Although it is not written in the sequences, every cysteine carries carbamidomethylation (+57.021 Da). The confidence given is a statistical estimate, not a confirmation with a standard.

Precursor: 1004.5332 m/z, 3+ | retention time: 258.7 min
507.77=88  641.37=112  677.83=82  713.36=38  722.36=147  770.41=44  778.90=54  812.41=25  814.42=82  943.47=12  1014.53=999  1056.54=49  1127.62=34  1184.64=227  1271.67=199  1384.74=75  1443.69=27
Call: KTDPDIAAMIGTSAALAISGIPFEGPIGAAR (0.90)
Formula: C133H219N35O42S | Monoisotopic mass: 3010.5798 Da | Precursor mass error: -0.7 ppm | Intensity explained: 100% | Cleavages seen: 12 of 30 | From protein: Polyribonucleotide nucleotidyltransferase (pnp, Q88DW0) | Protein positions: 123-153 | Species: Pseudomonas putida
Matched peaks:
507.77=88 [y10^2]  641.37=112 [y7]  677.83=82 [b14-H2O^2]  713.36=38 [b15-H2O^2]  722.36=147 [b15^2]  770.41=44 [y8]  778.90=54 [b16^2]  812.41=25 [b8]  814.42=82 [b17^2]  943.47=12 [b9]  1014.53=999 [y10]  1056.54=49 [b10]  1127.62=34 [y11]  1184.64=227 [y12]  1271.67=199 [y13]  1384.74=75 [y14]  1443.69=27 [b15]

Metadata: The sample derives from Pseudomonas putida KT2440. Recorded for this sample: strain: PaW85 (KT2440 isogenic); material: whole cells; genotype: truA deletion; medium: M9 glucose + casamino acids; time: mid-log phase. The protein sample was treated with trypsin for digestion. MS instrument: LTQ Orbitrap XL.